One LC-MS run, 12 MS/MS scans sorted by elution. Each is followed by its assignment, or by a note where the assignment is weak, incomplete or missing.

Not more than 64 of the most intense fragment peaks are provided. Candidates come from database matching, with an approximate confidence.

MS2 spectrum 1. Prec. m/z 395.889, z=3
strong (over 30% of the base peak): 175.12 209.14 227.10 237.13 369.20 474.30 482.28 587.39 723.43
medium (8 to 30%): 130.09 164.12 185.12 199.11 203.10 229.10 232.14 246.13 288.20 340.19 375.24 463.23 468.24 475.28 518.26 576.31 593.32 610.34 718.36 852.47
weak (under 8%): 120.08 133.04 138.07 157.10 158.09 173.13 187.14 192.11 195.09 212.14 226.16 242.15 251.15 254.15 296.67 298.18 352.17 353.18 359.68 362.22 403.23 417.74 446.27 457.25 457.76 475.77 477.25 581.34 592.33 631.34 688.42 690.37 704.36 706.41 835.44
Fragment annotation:
175.12 → y1
232.14 → y2
369.20 → y3
482.28 → y4
610.34 → y5
723.43 → y6
362.22 → y6++
852.47 → y7
237.13 → b2
463.23 → b4
576.31 → b5
704.36 → b6
158.09 → y1-NH3
352.17 → y3-NH3
593.32 → y5-NH3
706.41 → y6-NH3
835.44 → y7-NH3
417.74 → y7-H2O++
209.14 → a2
195.09 → internal-HG
199.11 → internal-PE-CO
227.10 → internal-PE
242.15 → internal-LQ
251.15 → internal-LH
340.19 → internal-PEL
468.24 → internal-PELQ
Leading candidate: HVPELQLHGR (0.99)
Elemental formula: C52H84N18O14
Bond coverage: 8 of 9

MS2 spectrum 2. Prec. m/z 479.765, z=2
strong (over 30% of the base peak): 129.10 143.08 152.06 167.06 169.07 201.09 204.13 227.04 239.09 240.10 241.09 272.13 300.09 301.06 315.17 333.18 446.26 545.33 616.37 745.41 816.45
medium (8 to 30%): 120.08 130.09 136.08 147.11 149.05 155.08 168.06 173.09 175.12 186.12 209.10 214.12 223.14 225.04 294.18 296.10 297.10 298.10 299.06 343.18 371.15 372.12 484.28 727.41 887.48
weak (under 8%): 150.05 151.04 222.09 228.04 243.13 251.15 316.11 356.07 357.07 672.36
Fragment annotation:
147.11 → y1
204.13 → y2
333.18 → y3
446.26 → y4
545.33 → y5
616.37 → y6
745.41 → y7
816.45 → y8
143.08 → b2
214.12 → b3
129.10 → y1-H2O
130.09 → y1-NH3
315.17 → y3-H2O
727.41 → y7-H2O
186.12 → a3
173.09 → internal-AE-CO
201.09 → internal-AE
243.13 → internal-LE
272.13 → internal-AAE
Leading candidate: AAAEAVLEGK (0.99)
Elemental formula: C41H71N11O15
Bond coverage: 8 of 9

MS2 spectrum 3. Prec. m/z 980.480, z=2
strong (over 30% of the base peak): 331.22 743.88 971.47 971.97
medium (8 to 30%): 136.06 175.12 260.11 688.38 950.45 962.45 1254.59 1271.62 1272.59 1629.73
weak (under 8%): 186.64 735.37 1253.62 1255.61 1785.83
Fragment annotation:
175.12 → y1
331.22 → y2
688.38 → y5
1271.62 → y10
743.88 → y12++
260.11 → b2
1272.59 → b11
1629.73 → b14
1785.83 → b15
1253.62 → y10-H2O
1254.59 → y10-NH3
735.37 → y12-NH3++
971.47 → parent-H2O++
971.97 → parent-NH3++
Leading candidate: MQVDSKPEELDEIDRR (0.90)
Elemental formula: C80H134N24O31S
Bond coverage: 6 of 15

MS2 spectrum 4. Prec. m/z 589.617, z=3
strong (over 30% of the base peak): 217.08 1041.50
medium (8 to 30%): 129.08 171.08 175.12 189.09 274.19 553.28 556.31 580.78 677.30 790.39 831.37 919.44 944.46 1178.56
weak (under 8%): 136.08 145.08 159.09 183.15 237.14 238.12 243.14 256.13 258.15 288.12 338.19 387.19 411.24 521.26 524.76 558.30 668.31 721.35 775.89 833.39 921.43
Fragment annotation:
175.12 → y1
553.28 → y4
668.31 → y5
831.37 → y6
944.46 → y7
1041.50 → y8
521.26 → y8++
1178.56 → y9
775.89 → y13++
833.39 → y14++
217.08 → b2
288.12 → b3
580.78 → y9-H2O++
189.09 → a2
237.14 → internal-VH
338.19 → internal-TVH
136.08 → imm Y
Leading candidate: TDATTVHPLYDTYNR (0.99)
Elemental formula: C77H115N21O27
Bond coverage: 10 of 14
Probable second peptide in the scan: SGIEIC[+57.0215]QDVR (2+), giving b3 258.15, y2 274.19, b4 387.19, y5 677.30, y6 790.39

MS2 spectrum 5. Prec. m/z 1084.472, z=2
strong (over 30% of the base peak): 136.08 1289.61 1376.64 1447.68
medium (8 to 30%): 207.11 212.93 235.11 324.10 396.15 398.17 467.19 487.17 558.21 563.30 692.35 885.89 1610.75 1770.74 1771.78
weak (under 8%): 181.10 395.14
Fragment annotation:
563.30 → y4
692.35 → y5
1289.61 → y10
1376.64 → y11
1447.68 → y12
1610.75 → y13
885.89 → y14++
235.11 → b2
398.17 → b3
558.21 → b4
207.11 → a2
324.10 → internal-YC[+57.0215]
395.14 → internal-C[+57.0215]YA
487.17 → internal-YYC[+57.0215]
136.08 → imm Y
Leading candidate: AYYC[+57.0215]YASPEELEEMREK (0.99)
Elemental formula: C94H138N22O33S2
Bond coverage: 8 of 16

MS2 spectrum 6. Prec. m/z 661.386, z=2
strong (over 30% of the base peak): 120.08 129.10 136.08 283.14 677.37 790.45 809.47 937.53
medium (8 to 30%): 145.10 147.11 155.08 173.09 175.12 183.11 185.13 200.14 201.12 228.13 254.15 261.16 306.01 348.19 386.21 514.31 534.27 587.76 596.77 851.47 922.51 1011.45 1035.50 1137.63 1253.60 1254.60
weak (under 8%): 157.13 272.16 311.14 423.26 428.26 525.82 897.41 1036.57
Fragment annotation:
175.12 → y1
386.21 → y3
514.31 → y4
677.37 → y5
790.45 → y6
937.53 → y7
1137.63 → y9
185.13 → b2
272.16 → b3
254.15 → b3-H2O
157.13 → a2
183.11 → internal-SL-H2O
201.12 → internal-SL
261.16 → internal-LF
348.19 → internal-SLF
120.08 → imm F
136.08 → imm Y
Leading candidate: IASLFLYKPNR (0.99)
Elemental formula: C63H100N16O15
Bond coverage: 8 of 10

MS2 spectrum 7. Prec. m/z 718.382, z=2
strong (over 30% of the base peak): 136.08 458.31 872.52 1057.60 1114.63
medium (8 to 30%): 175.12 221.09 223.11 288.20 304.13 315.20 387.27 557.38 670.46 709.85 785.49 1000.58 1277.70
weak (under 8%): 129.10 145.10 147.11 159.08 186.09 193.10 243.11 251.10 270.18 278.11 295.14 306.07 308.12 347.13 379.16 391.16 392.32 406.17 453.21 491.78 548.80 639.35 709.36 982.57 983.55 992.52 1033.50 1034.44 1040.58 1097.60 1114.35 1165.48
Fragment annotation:
175.12 → y1
288.20 → y2
387.27 → y3
458.31 → y4
557.38 → y5
670.46 → y6
785.49 → y7
872.52 → y8
1000.58 → y9
1057.60 → y10
1114.63 → y11
1277.70 → y12
639.35 → y12++
159.08 → b2
379.16 → b4
982.57 → y9-H2O
983.55 → y9-NH3
1040.58 → y10-NH3
1097.60 → y11-NH3
304.13 → b3-H2O
186.09 → internal-GQ
193.10 → internal-YG-CO
221.09 → internal-YG
223.11 → internal-SY-CO
243.11 → internal-GGQ
251.10 → internal-SY
270.18 → internal-VAV
278.11 → internal-YGG
308.12 → internal-SYG
406.17 → internal-YGGQ
136.08 → imm Y
Leading candidate: ASYGGQSDLVAVLR (0.99)
Elemental formula: C62H102N18O21
Bond coverage: 12 of 13

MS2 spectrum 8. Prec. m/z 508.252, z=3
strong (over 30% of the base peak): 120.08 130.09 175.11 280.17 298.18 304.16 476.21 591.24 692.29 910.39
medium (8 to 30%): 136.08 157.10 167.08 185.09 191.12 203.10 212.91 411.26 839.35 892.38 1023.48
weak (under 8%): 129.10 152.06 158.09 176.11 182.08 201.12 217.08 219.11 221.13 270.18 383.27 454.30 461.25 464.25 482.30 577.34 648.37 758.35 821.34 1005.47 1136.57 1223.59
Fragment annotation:
304.16 → y2
476.21 → y4
591.24 → y5
692.29 → y6
839.35 → y7
910.39 → y8
1023.48 → y9
1223.59 → y11
203.10 → b2
158.09 → y1-NH3
821.34 → y7-H2O
892.38 → y8-H2O
1005.47 → y9-H2O
185.09 → b2-H2O
191.12 → internal-AF-CO
201.12 → internal-SI
217.08 → internal-TD
219.11 → internal-AF
280.17 → internal-PSI-H2O
298.18 → internal-PSI
411.26 → internal-PSII
482.30 → internal-PSIIA
120.08 → imm F
Leading candidate: TTPSIIAFTDGDER (0.99)
Elemental formula: C65H103N17O25
Bond coverage: 9 of 13

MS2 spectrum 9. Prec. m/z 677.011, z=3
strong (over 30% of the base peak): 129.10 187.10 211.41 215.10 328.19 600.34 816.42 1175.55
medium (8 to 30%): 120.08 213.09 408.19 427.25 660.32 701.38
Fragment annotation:
600.34 → y5
701.38 → y6
816.42 → y7
1175.55 → y10
215.10 → b2
328.19 → b3
427.25 → b4
129.10 → y1-H2O
213.09 → internal-PD
120.08 → imm F
Leading candidate: DVIVLGAGEPDFDTPENIK (0.90)
Elemental formula: C90H141N21O32
Bond coverage: 7 of 18

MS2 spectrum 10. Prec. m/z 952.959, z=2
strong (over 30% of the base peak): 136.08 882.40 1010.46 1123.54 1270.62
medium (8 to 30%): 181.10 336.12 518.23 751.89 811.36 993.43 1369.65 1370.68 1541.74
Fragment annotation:
811.36 → y6
882.40 → y7
1010.46 → y8
1123.54 → y9
1270.62 → y10
1369.65 → y11
1541.74 → y13
993.43 → y8-NH3
518.23 → b5-H2O
336.12 → internal-YGD
136.08 → imm Y
Leading candidate: VTYGDVFLQAEQEYSR (0.90)
Elemental formula: C85H125N21O29
Bond coverage: 7 of 15

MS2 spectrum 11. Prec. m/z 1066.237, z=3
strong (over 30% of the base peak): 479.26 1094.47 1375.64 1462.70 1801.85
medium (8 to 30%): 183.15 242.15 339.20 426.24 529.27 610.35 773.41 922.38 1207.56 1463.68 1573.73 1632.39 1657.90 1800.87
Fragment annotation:
529.27 → y4
922.38 → y7
1094.47 → y9
1207.56 → y10
1375.64 → y12
1462.70 → y13
1800.87 → y16
1573.73 → y14-NH3
242.15 → internal-LQ
339.20 → internal-LQP
426.24 → internal-PIQS
Leading candidate: IVGILQPGAGITIYPIQSPALTAYDDQPER (0.60); else something else (0.40)

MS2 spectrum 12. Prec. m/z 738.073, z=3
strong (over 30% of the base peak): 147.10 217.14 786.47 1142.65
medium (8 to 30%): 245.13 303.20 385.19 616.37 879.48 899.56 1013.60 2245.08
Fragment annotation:
303.20 → y3
616.37 → y6
786.47 → y8
899.56 → y9
1013.60 → y10
1142.65 → y11
245.13 → b2
385.19 → b4-H2O
217.14 → a2
Leading candidate: MISAVGVQGNIENLGLEALGVK (0.90)
Elemental formula: C96H166N26O31S
Bond coverage: 7 of 21

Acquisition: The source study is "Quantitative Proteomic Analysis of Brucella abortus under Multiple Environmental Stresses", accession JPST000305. Origin (species): Brucella abortus. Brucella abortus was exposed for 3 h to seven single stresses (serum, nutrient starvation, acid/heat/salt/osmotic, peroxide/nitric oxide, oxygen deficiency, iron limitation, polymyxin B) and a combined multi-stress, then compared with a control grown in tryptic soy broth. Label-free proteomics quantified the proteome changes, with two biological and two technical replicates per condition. Conditions of this sample: strain: 104-M; material: cells. Peptides were generated by digestion with trypsin. The instrument was Q Exactive.